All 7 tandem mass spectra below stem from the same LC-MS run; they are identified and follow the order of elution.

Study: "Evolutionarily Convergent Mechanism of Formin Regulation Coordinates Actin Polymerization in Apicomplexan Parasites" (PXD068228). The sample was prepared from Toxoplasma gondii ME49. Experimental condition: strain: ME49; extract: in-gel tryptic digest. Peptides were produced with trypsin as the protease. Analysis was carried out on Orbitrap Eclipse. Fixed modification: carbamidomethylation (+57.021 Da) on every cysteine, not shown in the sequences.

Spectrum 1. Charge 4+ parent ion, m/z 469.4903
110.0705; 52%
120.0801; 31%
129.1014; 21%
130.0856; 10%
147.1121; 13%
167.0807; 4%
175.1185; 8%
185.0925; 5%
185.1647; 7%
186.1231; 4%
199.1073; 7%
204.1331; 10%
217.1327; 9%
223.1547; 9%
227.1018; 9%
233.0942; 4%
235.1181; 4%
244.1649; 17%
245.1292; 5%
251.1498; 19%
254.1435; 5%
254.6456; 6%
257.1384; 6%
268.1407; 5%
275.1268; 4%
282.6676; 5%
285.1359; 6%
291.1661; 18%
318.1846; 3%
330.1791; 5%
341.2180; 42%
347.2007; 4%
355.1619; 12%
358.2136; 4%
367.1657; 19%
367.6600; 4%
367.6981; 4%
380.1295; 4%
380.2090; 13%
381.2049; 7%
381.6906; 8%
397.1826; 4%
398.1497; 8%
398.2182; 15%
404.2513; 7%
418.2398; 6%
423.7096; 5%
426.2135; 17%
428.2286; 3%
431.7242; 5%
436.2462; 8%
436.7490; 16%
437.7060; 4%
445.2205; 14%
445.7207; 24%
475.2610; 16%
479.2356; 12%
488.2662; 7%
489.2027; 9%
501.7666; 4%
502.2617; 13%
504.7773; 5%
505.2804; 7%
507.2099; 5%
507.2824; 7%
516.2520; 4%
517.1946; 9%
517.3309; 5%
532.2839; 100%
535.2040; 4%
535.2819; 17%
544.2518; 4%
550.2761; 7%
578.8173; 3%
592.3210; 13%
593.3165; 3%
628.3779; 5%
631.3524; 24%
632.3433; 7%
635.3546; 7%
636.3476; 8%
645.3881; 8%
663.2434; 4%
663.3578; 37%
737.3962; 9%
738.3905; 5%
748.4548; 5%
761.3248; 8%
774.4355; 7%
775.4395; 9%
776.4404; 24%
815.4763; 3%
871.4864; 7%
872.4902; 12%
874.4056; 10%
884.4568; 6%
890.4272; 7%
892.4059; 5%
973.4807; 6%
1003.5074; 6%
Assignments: 147.1121 = y1, 244.1649 = y2, 341.2180 = y3, 636.3476 = y6, 737.3962 = y7, 884.4568 = y8, 398.1497 = b3, 535.2040 = b4, 892.4059 = b7, 129.1014 = y1-H2O, 130.0856 = y1-NH3, 517.1946 = b4-H2O, 761.3248 = b6-H2O, 874.4056 = b7-H2O, 437.7060 = b7-H2O++, 973.4807 = b8-H2O, 233.0942 = a2, 507.2099 = a4, 358.2136 = internal PFL, 397.1826 = internal TTGH, 110.0705 = imm(H), 120.0801 = imm(F)
ID: EMHHPFLVFTTGHPPK - 99%
Theoretical neutral mass: 1873.9298 Da; From protein: Rhoptry neck protein RON8 (RON8, S8F1T4); Stretches of unproven order: E1-H3, P5-L7, T11-H13
Probable co-eluting peptide: HLFHPEQLISGK, 3+, precursor 469.26. Ions: 204.1331 = y2, 251.1498 = b2, 291.1661 = y3, 398.2182 = b3, 404.2513 = y4, 517.3309 = y5, 645.3881 = y6, 774.4355 = y7, 871.4864 = y8

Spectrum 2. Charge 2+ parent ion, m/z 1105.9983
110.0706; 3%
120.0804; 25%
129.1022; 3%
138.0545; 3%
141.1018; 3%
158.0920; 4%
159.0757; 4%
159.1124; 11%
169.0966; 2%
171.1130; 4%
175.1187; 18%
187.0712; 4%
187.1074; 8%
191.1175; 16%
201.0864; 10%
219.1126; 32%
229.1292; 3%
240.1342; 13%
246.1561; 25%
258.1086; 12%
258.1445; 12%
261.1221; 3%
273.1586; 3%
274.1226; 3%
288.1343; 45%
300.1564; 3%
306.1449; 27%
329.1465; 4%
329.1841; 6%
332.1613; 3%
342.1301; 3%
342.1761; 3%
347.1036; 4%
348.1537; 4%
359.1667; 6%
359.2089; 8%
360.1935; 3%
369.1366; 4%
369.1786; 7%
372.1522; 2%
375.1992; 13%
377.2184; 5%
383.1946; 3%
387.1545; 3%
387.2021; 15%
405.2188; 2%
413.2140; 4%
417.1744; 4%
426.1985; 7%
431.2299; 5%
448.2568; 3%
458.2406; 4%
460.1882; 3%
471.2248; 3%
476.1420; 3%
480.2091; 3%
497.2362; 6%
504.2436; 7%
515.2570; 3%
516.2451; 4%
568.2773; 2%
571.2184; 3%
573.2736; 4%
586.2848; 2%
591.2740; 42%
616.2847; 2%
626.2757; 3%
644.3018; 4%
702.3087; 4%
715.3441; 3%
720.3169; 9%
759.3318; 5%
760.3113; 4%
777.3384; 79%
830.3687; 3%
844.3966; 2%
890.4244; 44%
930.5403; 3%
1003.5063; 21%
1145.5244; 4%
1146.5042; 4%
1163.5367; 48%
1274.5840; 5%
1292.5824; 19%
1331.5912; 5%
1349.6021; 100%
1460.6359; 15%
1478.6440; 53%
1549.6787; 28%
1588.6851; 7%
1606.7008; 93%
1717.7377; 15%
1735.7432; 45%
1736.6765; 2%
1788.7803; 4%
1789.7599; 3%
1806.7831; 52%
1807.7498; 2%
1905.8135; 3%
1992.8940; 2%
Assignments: 175.1187 = y1, 246.1561 = y2, 375.1992 = y3, 504.2436 = y4, 591.2740 = y5, 720.3169 = y6, 777.3384 = y7, 890.4244 = y8, 1003.5063 = y9, 1163.5367 = y10, 1292.5824 = y11, 1349.6021 = y12, 1478.6440 = y13, 1549.6787 = y14, 1606.7008 = y15, 1735.7432 = y16, 1806.7831 = y17, 1992.8940 = y19, 219.1126 = b2, 306.1449 = b3, 158.0920 = y1-NH3, 229.1292 = y2-NH3, 702.3087 = y6-H2O, 759.3318 = y7-H2O, 760.3113 = y7-NH3, 1145.5244 = y10-H2O, 1146.5042 = y10-NH3, 1331.5912 = y12-H2O, 1460.6359 = y13-H2O, 1588.6851 = y15-H2O, 1717.7377 = y16-H2O, 1788.7803 = y17-H2O, 1789.7599 = y17-NH3, 288.1343 = b3-H2O, 387.2021 = b4-H2O, 458.2406 = b5-H2O, 644.3018 = b7-H2O, 715.3441 = b8-H2O, 191.1175 = a2, 159.0757 = internal AS, 159.1124 = internal SV-CO, 169.0966 = internal SV-H2O, 171.1130 = internal VA, 187.0712 = internal EG, 187.1074 = internal SV, 201.0864 = internal AE, 240.1342 = internal ASV-H2O, 258.1086 = internal AEG, 258.1445 = internal ASV, 274.1226 = internal CL, 300.1564 = internal VAE, 329.1465 = internal AEGA, 329.1841 = internal ASVA, 347.1036 = internal GEC, 387.1545 = internal EGAE, 460.1882 = internal GECL, 476.1420 = internal EGEC, 516.2451 = internal ECLL, 120.0804 = imm(F)
ID: FASVAEGAEGECLLGESEEAR - 99%
Theoretical neutral mass: 2209.9797 Da; From protein: PLU-1 family protein (TGME49_253750, S8F7G4); Stretches of unproven order: F1-A2

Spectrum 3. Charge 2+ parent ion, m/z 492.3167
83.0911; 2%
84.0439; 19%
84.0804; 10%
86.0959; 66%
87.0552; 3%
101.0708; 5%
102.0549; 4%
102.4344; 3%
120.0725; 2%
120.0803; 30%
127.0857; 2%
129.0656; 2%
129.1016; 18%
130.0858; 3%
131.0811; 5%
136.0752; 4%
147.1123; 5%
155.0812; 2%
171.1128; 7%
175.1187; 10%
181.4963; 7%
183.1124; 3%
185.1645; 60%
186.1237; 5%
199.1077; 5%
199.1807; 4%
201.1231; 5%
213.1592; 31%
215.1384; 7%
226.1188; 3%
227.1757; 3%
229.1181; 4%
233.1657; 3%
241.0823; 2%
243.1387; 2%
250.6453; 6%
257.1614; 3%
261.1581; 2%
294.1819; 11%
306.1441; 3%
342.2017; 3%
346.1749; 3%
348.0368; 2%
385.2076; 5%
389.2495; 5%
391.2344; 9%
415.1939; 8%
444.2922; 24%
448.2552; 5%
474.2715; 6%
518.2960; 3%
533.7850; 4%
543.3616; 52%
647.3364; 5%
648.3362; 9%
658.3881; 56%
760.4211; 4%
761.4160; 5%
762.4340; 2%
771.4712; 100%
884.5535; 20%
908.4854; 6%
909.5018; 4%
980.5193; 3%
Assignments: 175.1187 = y1, 444.2922 = y4, 543.3616 = y5, 658.3881 = y6, 771.4712 = y7, 884.5535 = y8, 213.1592 = b2, 257.1614 = y2-NH3, 185.1645 = a2, 171.1128 = internal GI, 199.1807 = internal LL-CO, 201.1231 = internal LD-CO, 227.1757 = internal LL, 229.1181 = internal LD, 342.2017 = internal LLD, 385.2076 = internal LDVG, 86.0959 = imm(L/I)
ID: VLLDVGIVR - 99%
Theoretical neutral mass: 982.6175 Da; From protein: Ribosomal protein RPL5 (RPL5, A0A125YYH8); Stretches of unproven order: G6-V8
Probable co-eluting peptide: GKNDLQELSAFLEENKK, 4+, precursor 491.51. Ions: 147.1123 = y1, 186.1237 = b2, 389.2495 = y3, 415.1939 = b4, 518.2960 = y4, 647.3364 = y5, 760.4211 = y6

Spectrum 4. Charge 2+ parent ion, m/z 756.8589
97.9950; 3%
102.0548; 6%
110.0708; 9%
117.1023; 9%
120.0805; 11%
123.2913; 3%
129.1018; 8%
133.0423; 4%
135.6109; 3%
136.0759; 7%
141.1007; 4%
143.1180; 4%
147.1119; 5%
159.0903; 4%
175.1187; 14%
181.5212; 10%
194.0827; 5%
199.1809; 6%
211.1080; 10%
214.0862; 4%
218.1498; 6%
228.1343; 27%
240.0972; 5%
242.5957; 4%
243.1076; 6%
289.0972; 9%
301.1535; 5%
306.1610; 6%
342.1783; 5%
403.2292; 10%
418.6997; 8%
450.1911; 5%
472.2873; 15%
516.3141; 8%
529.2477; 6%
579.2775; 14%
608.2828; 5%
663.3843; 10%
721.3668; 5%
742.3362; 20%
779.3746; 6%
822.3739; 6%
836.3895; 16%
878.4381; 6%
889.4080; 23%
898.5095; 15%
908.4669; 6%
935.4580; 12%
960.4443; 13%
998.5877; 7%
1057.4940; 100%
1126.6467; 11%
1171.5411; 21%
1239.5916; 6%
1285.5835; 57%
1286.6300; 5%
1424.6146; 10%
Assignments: 175.1187 = y1, 306.1610 = y2, 579.2775 = y4, 742.3362 = y5, 889.4080 = y6, 960.4443 = y7, 1057.4940 = y8, 529.2477 = y8++, 1171.5411 = y9, 1285.5835 = y10, 228.1343 = b2, 342.1783 = b3, 211.1080 = b2-NH3, 243.1076 = internal QN, 120.0805 = imm(F), 136.0759 = imm(Y), 159.0903 = imm(W)
ID: VQNNPAFYSWMR - 99%
Theoretical neutral mass: 1511.6980 Da; From protein: START-2 domain protein (TGME49_252430, S8FAR3); Stretches of unproven order: V1-Q2, S9-W10

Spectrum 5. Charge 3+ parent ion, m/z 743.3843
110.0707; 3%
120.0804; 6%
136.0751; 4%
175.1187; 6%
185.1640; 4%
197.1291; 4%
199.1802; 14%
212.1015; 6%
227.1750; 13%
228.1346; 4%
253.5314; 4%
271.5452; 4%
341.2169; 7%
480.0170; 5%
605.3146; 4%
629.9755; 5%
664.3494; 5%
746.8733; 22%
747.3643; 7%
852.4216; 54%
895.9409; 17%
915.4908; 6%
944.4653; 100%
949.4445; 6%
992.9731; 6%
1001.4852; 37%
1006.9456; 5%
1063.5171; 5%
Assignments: 175.1187 = y1, 605.3146 = y10++, 746.8733 = y13++, 852.4216 = y15++, 895.9409 = y16++, 944.4653 = y17++, 629.9755 = y17+++, 1001.4852 = y18++, 227.1750 = b2, 341.2169 = b3, 992.9731 = y18-NH3++, 199.1802 = a2, 212.1015 = internal NP, 228.1346 = internal LN, 120.0804 = imm(F)
ID: LLNPSPNPGEERDLLSSFSR - 90%
Theoretical neutral mass: 2227.1233 Da; From protein: Uncharacterized protein (TGME49_269290, S8GIN8); Stretches of unproven order: P6-N7, P8-E10, E11-S19

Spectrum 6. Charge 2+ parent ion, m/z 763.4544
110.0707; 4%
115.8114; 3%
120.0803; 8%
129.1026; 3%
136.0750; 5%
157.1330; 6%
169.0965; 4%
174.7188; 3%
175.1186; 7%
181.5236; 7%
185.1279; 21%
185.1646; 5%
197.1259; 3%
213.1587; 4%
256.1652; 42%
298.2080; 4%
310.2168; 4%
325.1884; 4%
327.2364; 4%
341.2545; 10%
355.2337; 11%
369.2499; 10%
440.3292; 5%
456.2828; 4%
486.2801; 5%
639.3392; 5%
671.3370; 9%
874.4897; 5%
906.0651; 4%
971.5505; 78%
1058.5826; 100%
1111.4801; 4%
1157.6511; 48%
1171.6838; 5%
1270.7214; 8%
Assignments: 175.1186 = y1, 874.4897 = y8, 971.5505 = y9, 486.2801 = y9++, 1058.5826 = y10, 1157.6511 = y11, 185.1279 = b2, 256.1652 = b3, 369.2499 = b4, 157.1330 = a2, 341.2545 = a4, 169.0965 = internal PA, 185.1646 = internal LV-CO, 213.1587 = internal LV, 355.2337 = internal AALV
ID: LAALVSPASLTEVVR - 99%
Theoretical neutral mass: 1524.8875 Da; From protein: SPRY domain-containing protein (TGME49_293060, A0A125YSA5); Stretches of unproven order: L1-A2, A8-V14

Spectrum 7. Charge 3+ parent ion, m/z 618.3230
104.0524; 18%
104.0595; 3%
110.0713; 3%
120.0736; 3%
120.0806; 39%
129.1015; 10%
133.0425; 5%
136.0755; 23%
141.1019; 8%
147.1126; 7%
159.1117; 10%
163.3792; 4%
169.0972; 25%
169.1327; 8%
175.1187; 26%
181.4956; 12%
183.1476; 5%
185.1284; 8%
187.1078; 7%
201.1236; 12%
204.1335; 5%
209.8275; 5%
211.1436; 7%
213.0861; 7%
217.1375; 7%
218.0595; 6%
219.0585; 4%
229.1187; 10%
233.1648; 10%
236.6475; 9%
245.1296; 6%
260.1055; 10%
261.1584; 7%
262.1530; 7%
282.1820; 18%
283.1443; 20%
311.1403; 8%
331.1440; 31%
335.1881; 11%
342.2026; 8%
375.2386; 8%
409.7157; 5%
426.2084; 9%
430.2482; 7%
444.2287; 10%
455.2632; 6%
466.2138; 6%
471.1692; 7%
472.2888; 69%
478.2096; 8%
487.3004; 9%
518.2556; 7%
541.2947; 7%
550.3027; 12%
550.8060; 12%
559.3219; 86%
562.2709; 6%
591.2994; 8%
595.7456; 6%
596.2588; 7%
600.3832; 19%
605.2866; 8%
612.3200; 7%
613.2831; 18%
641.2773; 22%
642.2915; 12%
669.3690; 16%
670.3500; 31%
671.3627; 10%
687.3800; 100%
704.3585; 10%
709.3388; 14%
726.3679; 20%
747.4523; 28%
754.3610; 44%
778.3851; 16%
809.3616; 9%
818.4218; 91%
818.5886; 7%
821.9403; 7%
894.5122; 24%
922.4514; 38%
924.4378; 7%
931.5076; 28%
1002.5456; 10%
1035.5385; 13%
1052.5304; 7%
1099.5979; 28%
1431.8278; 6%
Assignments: 175.1187 = y1, 262.1530 = y2, 375.2386 = y3, 472.2888 = y4, 236.6475 = y4++, 559.3219 = y5, 687.3800 = y6, 818.4218 = y7, 409.7157 = y7++, 931.5076 = y8, 1002.5456 = y9, 1099.5979 = y10, 550.3027 = y10++, 311.1403 = b2, 471.1692 = b3, 641.2773 = b5, 754.3610 = b6, 922.4514 = b8, 1035.5385 = b9, 455.2632 = y4-NH3, 669.3690 = y6-H2O, 670.3500 = y6-NH3, 335.1881 = y6-H2O++, 541.2947 = y10-H2O++, 283.1443 = a2, 613.2831 = a5, 726.3679 = a6, 612.3200 = precursor-H2O+++, 141.1019 = internal PA-CO, 169.0972 = internal PA, 185.1284 = internal AL, 201.1236 = internal LS, 211.1436 = internal LP, 218.0595 = internal CG, 260.1055 = internal MQ, 282.1820 = internal LPA, 331.1440 = internal CGL, 444.2287 = internal CGLL, 104.0524 = imm(M), 120.0806 = imm(F), 133.0425 = imm(C(cam)), 136.0755 = imm(Y), 550.8060 = y10++ isotope
ID: FYCGLLPALMQSPLSR - 99%
Theoretical neutral mass: 1851.9375 Da; From protein: MC family transporter, putative (TGME49_208790, A0A125YYK4); Stretches of unproven order: F1-Y2, G4-L5
Probable co-eluting peptide: LDIFFIALQR, 2+, precursor 618.36. Ions: 229.1187 = b2, 342.2026 = b3, 487.3004 = y4, 600.3832 = y5, 747.4523 = y6